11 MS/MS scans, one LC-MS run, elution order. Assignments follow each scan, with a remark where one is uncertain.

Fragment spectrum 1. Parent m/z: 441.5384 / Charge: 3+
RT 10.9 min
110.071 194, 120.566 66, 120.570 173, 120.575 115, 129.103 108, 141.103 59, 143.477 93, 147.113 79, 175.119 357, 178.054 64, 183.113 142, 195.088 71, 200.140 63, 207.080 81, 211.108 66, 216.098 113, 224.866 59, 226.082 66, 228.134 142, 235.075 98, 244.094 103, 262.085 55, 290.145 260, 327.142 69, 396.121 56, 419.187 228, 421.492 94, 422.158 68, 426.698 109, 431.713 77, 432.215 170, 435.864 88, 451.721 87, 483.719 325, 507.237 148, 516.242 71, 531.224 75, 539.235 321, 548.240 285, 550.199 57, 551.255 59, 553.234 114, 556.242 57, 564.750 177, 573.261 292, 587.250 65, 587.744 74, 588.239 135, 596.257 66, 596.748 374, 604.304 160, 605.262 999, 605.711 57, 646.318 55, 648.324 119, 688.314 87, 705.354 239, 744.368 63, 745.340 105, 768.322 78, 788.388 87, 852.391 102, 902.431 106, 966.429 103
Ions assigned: y1 +R 175.119, y2 +D 290.145, y3 +E 419.187, y4 +K(cam) 604.304, y5 +T 705.354, y6 +M(ox) 852.391, y6(2+) 426.698, y7 +N 966.429, y7(2+) 483.719, y8(2+) +E 548.240, y9(2+) +N 605.262, b2 +IN 228.134, y6-CH4SO 788.388, y7-CH4SO 902.431, y7-CH4SO(2+) 451.721, y8-CH4SO(2+) 516.242, y8-H2O(2+) 539.235, y9-CH4SO(2+) 573.261, y9-H2O(2+) 596.257, y9-NH3(2+) 596.748, b2-NH3 211.108, a2 200.140, precursor-NH3(3+) 435.864, NE-CO internal 216.098, NE-H2O internal 226.082, NE internal 244.094, NM(ox) internal 262.085
Peptide candidates:
#1 INENM(ox)TK(cam)EDR (fairly confident, 90%)
Mass error: +0.1 ppm
Observed mass: 1321.593 Da

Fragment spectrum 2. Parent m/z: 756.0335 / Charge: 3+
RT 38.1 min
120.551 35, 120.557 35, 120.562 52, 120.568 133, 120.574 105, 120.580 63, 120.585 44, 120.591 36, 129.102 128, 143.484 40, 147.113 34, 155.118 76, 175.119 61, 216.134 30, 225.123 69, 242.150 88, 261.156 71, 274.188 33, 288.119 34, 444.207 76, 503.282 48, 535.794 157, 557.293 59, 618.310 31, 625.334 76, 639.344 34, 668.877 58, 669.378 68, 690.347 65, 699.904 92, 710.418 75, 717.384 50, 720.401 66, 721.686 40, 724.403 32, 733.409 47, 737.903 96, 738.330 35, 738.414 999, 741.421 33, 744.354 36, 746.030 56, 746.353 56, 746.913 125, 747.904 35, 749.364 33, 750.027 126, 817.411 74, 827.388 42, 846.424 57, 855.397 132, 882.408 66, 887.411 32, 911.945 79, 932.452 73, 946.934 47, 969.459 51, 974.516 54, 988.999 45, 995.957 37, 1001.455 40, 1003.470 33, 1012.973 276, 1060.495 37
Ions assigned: y1 +K 147.113, y2 +N 261.156, y4 +EI 503.282, y5 +D 618.310, y6 +V 717.384, y7 +E 846.424, y8 +K 974.516, y11(2+) +NYQ 690.347, y15(2+) 855.397, y16(2+) +I 911.945, y17(2+) +D 969.459, y18(2+) +S 1012.973, b2 +(+26)-SK 242.150, b4 +SD 444.207, b5 +I 557.293, b9 887.411, b10 +N 1001.455, b16(2+) 882.408, b17(2+) +E 946.934, b18(2+) +I 1003.470, b19(2+) +N 1060.495, y1-H2O 129.102, b2-NH3 225.123, precursor-H2O(3+) 750.027
Peptide candidates:
#1 (+26)-SKSDIGSADNYQKEVDEINK (leaning, 65%)
Observed mass: 2265.079 Da

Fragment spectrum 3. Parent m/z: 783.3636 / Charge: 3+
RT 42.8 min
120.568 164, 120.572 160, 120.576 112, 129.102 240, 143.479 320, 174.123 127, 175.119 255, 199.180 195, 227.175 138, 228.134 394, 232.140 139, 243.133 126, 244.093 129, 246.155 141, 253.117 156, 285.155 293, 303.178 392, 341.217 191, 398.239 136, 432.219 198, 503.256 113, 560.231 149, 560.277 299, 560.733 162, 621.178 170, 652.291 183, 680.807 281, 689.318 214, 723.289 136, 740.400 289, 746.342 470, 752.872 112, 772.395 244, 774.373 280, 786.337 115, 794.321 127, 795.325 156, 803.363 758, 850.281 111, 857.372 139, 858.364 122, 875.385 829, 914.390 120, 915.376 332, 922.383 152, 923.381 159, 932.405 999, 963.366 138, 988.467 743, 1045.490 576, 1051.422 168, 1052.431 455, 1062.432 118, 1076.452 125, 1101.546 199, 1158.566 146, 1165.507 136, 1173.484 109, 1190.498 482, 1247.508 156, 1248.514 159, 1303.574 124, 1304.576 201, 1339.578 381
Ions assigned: y1 +R 175.119, y2 +A 246.155, y3 +E(cam) 432.219, y4 +Q 560.277, y5 +E 689.318, y6 +N 803.363, y7 +E 932.405, y8 +L 1045.490, y9 +L 1158.566, b2 +VQ 228.134, b3 +L 341.217, b9 1062.432, b10 +Q 1190.498, b11 +L 1303.574, y6-NH3 786.337, y7-H2O 914.390, y7-NH3 915.376
Peptide candidates:
#1 VQLTQM(ox)DDDQLLENEQE(cam)AR (leaning, 65%)
Observed mass: 2347.069 Da

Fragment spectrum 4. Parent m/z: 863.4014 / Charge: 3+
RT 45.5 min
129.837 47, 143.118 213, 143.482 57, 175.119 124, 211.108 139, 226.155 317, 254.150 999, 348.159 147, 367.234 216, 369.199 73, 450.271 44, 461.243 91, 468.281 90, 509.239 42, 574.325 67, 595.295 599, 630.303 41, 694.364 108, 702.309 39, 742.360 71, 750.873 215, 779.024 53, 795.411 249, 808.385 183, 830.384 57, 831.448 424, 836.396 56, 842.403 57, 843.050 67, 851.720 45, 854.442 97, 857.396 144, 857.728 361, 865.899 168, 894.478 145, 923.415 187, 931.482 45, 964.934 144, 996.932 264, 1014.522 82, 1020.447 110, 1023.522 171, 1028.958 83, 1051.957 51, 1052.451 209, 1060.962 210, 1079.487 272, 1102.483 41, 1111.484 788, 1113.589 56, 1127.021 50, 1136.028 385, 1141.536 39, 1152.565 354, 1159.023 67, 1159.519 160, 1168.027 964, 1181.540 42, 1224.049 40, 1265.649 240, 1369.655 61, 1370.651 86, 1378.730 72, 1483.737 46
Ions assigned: y1 +R 175.119, y8(2+) 509.239, y10(2+) +LE 630.303, y12(2+) +QL 750.873, y13(2+) +D 808.385, y14(2+) +D 865.899, y15(2+) +D 923.415, y16(2+) +M(ox) 996.932, y17(2+) +Q 1060.962, y18(2+) +T 1111.484, y19(2+) +L 1168.027, y19(3+) 779.024, b2 +(+26)-VQ 254.150, b3 +L 367.234, b4 +T 468.281, y12-NH3(2+) 742.360, y16-CH4SO(2+) 964.934, y17-CH4SO(2+) 1028.958, y17-H2O(2+) 1051.957, y17-NH3(2+) 1052.451, y18-CH4SO(2+) 1079.487, y18-H2O(2+) 1102.483, y19-CH4SO(2+) 1136.028, y19-H2O(2+) 1159.023, y19-NH3(2+) 1159.519, b4-H2O 450.271, a2 226.155, precursor-H2O(3+) 857.396, precursor-NH3(3+) 857.728
Peptide candidates:
#1 (+26)-VQLTQM(ox)DDDQLLENEQEARDR (leaning, 80%)
Observed mass: 2587.182 Da

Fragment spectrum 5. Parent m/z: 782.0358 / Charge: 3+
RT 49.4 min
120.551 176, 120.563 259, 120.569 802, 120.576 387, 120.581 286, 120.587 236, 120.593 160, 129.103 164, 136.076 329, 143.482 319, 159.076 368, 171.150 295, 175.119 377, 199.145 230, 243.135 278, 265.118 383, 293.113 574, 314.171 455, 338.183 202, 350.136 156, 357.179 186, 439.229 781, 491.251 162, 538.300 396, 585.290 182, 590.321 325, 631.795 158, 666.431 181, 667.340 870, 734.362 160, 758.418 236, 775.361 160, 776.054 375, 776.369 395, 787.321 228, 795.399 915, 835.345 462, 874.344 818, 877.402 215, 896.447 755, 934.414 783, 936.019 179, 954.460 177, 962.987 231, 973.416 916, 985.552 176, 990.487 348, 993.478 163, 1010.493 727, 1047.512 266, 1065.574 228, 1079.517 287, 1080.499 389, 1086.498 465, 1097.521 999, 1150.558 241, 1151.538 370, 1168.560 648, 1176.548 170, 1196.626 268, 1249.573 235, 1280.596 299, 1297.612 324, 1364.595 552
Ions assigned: y1 +R 175.119, y2 +Y 338.183, y3 +T 439.229, y4 +V 538.300, y5 +E 667.340, y6 +Q 795.399, y7 +T 896.447, y8 +N 1010.493, y9 +S 1097.521, y10 +A 1168.560, y11 +E 1297.612, b2 +YE 293.113, b6 835.345, b7 +V 934.414, b9 +IE 1176.548, y9-H2O 1079.517, y9-NH3 1080.499, y10-H2O 1150.558, y10-NH3 1151.538, a2 265.118, AS internal 159.076, EL internal 243.135, IEA internal 314.171, QEV internal 357.179, Y immonium 136.076
Peptide candidates:
#1 YELD(cam)QEVIEASNTQEVTYR (doubtful, 30%)
#2 YELDQE(cam)VIEASNTQEVTYR (doubtful, 25%)
#3 YE(cam)LDQEVIEASNTQEVTYR (doubtful, 10%)
#4 (cam)-YELDQEVIEASNTQEVTYR (doubtful, 5%)
Observed mass: 2343.086 Da

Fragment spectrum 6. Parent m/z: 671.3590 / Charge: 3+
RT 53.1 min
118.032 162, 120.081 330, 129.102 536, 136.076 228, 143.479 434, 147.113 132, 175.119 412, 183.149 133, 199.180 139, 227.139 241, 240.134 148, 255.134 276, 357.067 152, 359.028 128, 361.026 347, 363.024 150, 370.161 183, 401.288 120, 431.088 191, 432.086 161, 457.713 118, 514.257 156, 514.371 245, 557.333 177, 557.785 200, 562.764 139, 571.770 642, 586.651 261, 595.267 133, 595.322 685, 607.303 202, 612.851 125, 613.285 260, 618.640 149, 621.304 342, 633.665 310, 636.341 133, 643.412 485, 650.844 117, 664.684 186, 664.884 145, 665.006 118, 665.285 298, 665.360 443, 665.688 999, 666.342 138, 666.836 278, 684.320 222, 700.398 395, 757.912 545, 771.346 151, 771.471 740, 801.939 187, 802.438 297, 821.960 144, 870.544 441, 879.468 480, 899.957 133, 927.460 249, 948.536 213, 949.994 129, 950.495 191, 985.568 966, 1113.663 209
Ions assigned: y1 +R 175.119, y3 +LL 401.288, y4 +L 514.371, y5 +E 643.412, y6 +Q 771.471, y7 +V 870.544, y8 +D 985.568, y9 +K 1113.663, y9(2+) 557.333, y11(2+) +SQ 664.884, y12(2+) +A 700.398, y13(2+) +D 757.912, y14(2+) +K 821.960, y15(2+) +D 879.468, y15(3+) 586.651, b2 +(+26)-ID 255.134, b3 +D 370.161, b5 +KD 613.285, b6 +A 684.320, b7 +S 771.346, b9(2+) +QK 514.257, b10(2+) +D 571.770, b11(2+) +V 621.304, y10-NH3(2+) 612.851, b5-H2O 595.267, b10-H2O(2+) 562.764, a2 227.139, precursor-H2O(3+) 665.360, precursor-NH3(3+) 665.688
Peptide candidates:
#1 (+26)-IDDKDASQKDVQELLLR (leaning, 75%)
Observed mass: 2011.055 Da

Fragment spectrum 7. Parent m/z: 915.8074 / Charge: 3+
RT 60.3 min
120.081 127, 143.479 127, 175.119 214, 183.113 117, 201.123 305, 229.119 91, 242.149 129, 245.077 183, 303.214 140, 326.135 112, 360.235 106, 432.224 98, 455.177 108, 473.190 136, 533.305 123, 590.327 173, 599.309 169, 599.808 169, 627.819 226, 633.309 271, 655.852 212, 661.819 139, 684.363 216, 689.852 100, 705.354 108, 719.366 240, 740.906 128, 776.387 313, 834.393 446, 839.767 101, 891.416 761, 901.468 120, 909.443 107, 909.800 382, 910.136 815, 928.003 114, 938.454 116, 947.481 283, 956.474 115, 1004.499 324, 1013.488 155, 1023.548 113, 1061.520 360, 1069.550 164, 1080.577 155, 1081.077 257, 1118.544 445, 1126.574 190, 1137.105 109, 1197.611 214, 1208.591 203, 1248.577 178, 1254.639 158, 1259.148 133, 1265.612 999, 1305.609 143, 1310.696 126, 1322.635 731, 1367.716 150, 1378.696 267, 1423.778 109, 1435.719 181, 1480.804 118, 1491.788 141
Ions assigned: y1 +R 175.119, y2 +K(cam) 360.235, y4 +TE 590.327, y5 +D 705.354, y6 +A 776.387, y7 +D 891.416, y8 +I 1004.499, y9 +N 1118.544, y10 +F 1265.612, y10(2+) 633.309, y11 +G 1322.635, y11(2+) 661.819, y12 +L 1435.719, y17(2+) 1023.548, y18(2+) +N 1080.577, y19(2+) +I 1137.105, y21(2+) +DE 1259.148, y21(3+) 839.767, b2 +EV 229.119, b4 +DE 473.190, b8 956.474, b9 +L 1069.550, b10 +Q 1197.611, b10(2+) 599.309, b11 +L 1310.696, b11(2+) 655.852, b12 +L 1423.778, b13 +G 1480.804, b13(2+) 740.906, b16(2+) +FNI 928.003, y10-NH3 1248.577, y11-NH3 1305.609, b3-H2O 326.135, b4-H2O 455.177, b8-H2O 938.454, a2 201.123, precursor-H2O(3+) 909.800, precursor-NH3(3+) 910.136, QL internal 242.149, DE internal 245.077, LGFN internal 432.224, F immonium 120.081, b10(2+)+i 599.808, y18(2+)+i 1081.077
Peptide candidates:
#1 EVDEINKQLQLLGFNIDADTEK(cam)R (tentative, 45%)
#2 EVDEINKQLQLLGFNIDAD(cam)TEKR (doubtful, 15%)
#3 EVDEINKQLQLLGFNIDADTE(cam)KR (doubtful, 10%)
Observed mass: 2744.400 Da

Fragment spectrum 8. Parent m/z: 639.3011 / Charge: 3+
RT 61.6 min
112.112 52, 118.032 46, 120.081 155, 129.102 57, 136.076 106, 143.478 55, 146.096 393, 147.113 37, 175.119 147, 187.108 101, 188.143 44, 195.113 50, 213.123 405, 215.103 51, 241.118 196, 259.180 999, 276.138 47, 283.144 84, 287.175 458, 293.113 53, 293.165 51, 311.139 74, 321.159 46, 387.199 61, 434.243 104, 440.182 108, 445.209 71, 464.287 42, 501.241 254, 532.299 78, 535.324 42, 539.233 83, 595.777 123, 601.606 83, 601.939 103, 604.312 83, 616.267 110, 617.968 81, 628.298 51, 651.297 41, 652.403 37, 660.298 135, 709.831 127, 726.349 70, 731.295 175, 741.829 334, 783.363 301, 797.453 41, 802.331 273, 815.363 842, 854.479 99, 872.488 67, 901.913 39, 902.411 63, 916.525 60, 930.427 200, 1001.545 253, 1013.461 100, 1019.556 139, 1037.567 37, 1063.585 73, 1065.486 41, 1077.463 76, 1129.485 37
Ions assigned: y1 +R 175.119, y3 +PD 387.199, y4 +N 501.241, y5 +D 616.267, y6 +D 731.295, y7 +A 802.331, y8 +K 930.427, y9 +M(ox) 1077.463, y9(2+) 539.233, y10(2+) +I 595.777, y11(2+) +E 660.298, y12(2+) +Y 741.829, y13(2+) +F 815.363, b2 +(+26)-LF 287.175, b3 +F 434.243, b5 +YE 726.349, y9-CH4SO 1013.461, y11-CH4SO(2+) 628.298, y11-H2O(2+) 651.297, y12-CH4SO(2+) 709.831, y13-CH4SO(2+) 783.363, a1 112.112, a2 259.180, precursor-CH4SO(3+) 617.968, M(ox)K internal 276.138, FY-CO internal 283.144, YE internal 293.113, FY internal 311.139, FYE internal 440.182, F immonium 120.081, Y immonium 136.076
Peptide candidates:
#1 (+26)-LFFYEIM(ox)KADDNPDR (leaning, 70%)
Observed mass: 1914.881 Da

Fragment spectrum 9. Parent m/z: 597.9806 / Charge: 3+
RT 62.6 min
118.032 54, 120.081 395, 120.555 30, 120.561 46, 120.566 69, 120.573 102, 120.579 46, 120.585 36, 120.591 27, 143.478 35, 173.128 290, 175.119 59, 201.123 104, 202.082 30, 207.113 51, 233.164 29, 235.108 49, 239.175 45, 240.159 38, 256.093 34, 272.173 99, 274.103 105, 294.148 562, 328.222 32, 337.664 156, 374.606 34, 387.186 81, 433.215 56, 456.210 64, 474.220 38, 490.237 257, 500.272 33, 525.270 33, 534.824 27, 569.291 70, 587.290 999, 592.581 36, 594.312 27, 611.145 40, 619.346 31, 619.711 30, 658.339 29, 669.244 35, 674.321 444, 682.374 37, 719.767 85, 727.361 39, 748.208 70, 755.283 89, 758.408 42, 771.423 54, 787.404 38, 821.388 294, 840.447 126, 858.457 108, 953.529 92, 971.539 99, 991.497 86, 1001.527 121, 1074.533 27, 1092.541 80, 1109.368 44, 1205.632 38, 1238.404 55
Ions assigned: y1 +R 175.119, y4 +SGN 433.215, y5 +G 490.237, y6 +P 587.290, y6(2+) 294.148, y7 +S 674.321, y7(2+) 337.664, y8 +F 821.388, y10 +GL 991.497, y11 +T 1092.541, b2 +SI 201.123, b4 +TD(cam) 474.220, b8 858.457, b9 +L 971.539, b11 +FS 1205.632, y11-H2O 1074.533, y12-H2O(2+) 594.312, y15-H2O(2+) 787.404, b4-H2O 456.210, b5-H2O 569.291, b6-H2O 682.374, b8-H2O 840.447, b9-H2O 953.529, a2 173.128, GSG internal 202.082, FS-CO internal 207.113, FS internal 235.108, TD(cam)-H2O internal 256.093, TD(cam) internal 274.103, ILT internal 328.222, ITD(cam) internal 387.186, ITD(cam)I internal 500.272, F immonium 120.081
Peptide candidates:
#1 SITD(cam)ILTGLFSPGSGNR (leaning, 65%)
#2 (cam)-SITDILTGLFSPGSGNR (doubtful, 5%)
Observed mass: 1790.920 Da

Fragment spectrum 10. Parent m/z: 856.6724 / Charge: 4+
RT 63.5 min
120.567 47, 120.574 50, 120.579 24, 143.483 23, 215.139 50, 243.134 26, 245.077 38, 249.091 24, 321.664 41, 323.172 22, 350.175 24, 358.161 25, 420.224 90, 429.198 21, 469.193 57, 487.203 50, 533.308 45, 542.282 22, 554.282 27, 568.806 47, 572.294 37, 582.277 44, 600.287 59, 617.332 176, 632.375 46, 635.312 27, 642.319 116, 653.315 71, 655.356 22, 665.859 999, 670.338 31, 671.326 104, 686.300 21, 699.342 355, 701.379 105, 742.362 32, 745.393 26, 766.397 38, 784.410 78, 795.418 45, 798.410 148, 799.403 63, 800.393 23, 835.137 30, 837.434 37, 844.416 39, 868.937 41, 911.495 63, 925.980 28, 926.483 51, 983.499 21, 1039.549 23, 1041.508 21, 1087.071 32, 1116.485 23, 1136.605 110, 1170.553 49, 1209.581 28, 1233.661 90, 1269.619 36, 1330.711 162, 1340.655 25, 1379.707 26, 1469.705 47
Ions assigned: -
Peptide candidates: no confident match
Observed mass: 3422.660 Da

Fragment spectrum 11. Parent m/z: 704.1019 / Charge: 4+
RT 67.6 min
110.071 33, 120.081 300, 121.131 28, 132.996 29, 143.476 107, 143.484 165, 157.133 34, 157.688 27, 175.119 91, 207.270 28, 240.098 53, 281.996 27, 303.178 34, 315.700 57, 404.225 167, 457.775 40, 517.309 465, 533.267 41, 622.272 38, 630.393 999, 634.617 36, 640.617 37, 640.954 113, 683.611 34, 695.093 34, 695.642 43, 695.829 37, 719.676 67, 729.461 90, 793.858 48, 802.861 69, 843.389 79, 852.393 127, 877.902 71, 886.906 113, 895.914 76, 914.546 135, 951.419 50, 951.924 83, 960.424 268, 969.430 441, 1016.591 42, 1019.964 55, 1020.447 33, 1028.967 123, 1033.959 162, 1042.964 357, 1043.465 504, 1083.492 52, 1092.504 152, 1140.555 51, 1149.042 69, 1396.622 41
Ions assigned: y1 +R 175.119, y2 +Q 303.178, y3 +T 404.225, y4 +L 517.309, y5 +I 630.393, y5(2+) 315.700, y6 +V 729.461, b13 1396.622, b15(2+) +HA 802.861, b16(2+) +V 852.393, b17(2+) +S 895.914, b18(2+) +M(ox) 969.430, b19(2+) +F 1042.964, b19(3+) 695.642, b20(2+) +V 1092.504, b21(2+) +I 1149.042, b15-H2O(2+) 793.858, b16-H2O(2+) 843.389, b17-H2O(2+) 886.906, b18-H2O(2+) 960.424, b19-H2O(2+) 1033.959, b20-H2O(2+) 1083.492, H immonium 110.071, F immonium 120.081, b19(2+)+i 1043.465
Peptide candidates:
#1 ESGEDHSVDVELVHAVSM(ox)FVILTQR (fairly confident, 90%)
Mass error: +3.0 ppm
Observed mass: 2812.378 Da

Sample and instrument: Sample organism: Caenorhabditis elegans. Experimental condition: treatment: BS3 cross-linking; dose: 0.5 mM BS3; extract: in-gel trypsin digest of cross-linked bands. The digesting enzyme was trypsin. Acquisition instrument: Orbitrap Ascend.